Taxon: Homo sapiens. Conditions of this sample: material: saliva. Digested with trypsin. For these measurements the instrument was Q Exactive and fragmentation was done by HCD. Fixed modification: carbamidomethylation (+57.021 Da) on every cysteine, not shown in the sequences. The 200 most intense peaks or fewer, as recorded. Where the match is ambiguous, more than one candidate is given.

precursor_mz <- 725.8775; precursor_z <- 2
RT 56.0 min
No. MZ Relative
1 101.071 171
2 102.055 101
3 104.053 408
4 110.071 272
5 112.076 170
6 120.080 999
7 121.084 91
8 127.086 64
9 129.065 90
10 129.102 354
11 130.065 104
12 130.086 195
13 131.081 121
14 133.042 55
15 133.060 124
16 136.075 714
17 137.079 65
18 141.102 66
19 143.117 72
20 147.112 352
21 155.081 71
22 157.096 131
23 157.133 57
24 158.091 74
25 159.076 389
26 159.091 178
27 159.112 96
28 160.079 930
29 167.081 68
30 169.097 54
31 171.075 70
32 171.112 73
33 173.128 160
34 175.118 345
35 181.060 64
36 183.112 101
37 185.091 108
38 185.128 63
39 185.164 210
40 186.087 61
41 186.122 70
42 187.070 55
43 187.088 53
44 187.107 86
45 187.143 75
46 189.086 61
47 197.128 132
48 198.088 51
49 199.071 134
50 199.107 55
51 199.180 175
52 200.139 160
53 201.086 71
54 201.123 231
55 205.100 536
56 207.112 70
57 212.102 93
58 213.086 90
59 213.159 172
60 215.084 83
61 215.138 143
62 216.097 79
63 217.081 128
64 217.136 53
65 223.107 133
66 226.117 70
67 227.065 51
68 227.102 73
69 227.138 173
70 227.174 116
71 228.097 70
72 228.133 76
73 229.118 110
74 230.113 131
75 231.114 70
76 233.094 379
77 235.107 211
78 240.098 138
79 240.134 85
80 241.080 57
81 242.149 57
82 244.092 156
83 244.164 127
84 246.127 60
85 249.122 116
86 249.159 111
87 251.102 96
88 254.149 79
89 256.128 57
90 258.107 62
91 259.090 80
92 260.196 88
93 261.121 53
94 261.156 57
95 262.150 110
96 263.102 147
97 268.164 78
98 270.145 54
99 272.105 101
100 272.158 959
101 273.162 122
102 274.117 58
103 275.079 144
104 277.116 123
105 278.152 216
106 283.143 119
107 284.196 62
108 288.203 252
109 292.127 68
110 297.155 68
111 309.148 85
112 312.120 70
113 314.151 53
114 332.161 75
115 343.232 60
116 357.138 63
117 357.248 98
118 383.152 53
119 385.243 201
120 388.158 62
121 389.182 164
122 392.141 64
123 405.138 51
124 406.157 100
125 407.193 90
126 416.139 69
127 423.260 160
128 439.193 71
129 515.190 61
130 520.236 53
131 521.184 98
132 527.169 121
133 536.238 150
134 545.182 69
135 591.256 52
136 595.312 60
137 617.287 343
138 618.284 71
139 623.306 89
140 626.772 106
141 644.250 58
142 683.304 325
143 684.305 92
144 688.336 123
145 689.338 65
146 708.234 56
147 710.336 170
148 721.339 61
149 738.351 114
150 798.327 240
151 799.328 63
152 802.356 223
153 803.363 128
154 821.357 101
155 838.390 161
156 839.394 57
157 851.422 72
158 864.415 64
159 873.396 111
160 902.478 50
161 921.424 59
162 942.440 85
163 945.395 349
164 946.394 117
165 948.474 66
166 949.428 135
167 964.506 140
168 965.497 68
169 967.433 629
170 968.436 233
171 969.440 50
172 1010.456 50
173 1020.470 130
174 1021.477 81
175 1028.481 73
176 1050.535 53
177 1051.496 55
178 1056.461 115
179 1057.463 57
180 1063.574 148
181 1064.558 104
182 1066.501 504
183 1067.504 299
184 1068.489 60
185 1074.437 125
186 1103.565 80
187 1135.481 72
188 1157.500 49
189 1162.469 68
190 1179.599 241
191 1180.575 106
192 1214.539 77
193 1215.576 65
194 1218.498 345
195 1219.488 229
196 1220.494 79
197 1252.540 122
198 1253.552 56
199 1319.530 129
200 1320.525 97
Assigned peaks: 272.158 b_3, 136.075 Y immonium, 967.433 y_8, 1066.501 y_9, 159.076 b_2, 129.102 y_1-18, 147.112 y_1, 1067.504 y_9+i, 968.436 y_8+i, 385.243 b_4, 130.086 y_1-17, 101.071 Q immonium, 710.336 y_6, 838.390 y_7, 423.260 y_3, 949.428 y_8-18, 244.164 a_3, 273.162 b_3+i, 131.081 a_2, 102.055 E immonium, 821.357 y_7-17, 357.248 a_4, 260.196 y_2, 254.149 b_3-18, 1028.481 b_10, 416.139 internal QS(fo)GD, 137.079 Y immonium+i, 284.196 internal GLL, 595.312 y_5, 839.394 y_7+i, 969.440 y_8+2i
Peptide call: TGLLVEQS(fo)GDYIK - fair
Precursor neutral mass: 1449.740 Da